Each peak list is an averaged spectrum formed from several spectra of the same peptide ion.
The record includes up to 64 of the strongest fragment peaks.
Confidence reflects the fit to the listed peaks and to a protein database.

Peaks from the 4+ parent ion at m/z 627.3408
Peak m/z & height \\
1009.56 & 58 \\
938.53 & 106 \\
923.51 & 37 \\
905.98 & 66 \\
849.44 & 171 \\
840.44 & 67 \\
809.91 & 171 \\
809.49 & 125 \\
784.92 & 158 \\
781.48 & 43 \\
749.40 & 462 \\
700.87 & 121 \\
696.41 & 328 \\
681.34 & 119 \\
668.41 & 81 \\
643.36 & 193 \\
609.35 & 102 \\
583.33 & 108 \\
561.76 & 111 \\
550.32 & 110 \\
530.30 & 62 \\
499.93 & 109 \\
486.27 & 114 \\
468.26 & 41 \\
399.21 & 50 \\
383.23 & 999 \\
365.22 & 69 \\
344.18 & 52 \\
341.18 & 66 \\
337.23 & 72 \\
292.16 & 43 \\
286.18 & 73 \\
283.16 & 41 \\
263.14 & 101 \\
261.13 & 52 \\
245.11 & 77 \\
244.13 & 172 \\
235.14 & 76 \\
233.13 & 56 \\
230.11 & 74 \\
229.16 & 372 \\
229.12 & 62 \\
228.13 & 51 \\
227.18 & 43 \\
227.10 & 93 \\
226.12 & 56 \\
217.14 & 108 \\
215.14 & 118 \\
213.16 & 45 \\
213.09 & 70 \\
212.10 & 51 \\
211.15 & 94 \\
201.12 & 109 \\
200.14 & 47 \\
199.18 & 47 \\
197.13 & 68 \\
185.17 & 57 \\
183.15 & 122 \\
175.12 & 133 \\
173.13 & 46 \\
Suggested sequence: DRLTPLLEAPDADELLNWLRR (prob. 0.99)
Molecular formula: C111H180N32O34; Backbone bonds with an ion: 10 of 20; Protein: Bis(5'-nucleosyl)-tetraphosphatase [symmetrical] (apaH, P05637); Protein positions: 84-104; Taxon: Escherichia coli; Residues the ladder does not order: D1-T4, A12-D13, E14-R20
Fragment matches: y1 175.12 | b5-H2O++ 283.16 | b5++ 292.16 | b4-H2O 468.26 | b4 486.27 | y12+++ 499.93 | y8++ 550.32 | b5 583.33 | y10++ 643.36 | a6 668.41 | b6 696.41 | y11++ 700.87 | y12++ 749.40 | y13++ 784.92 | b7 809.49 | y14-H2O++ 840.44 | y14++ 849.44 | y15++ 905.98 | b8 938.53 | b9 1009.56

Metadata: Organism of origin: Escherichia coli. How were the ions fragmented? By HCD.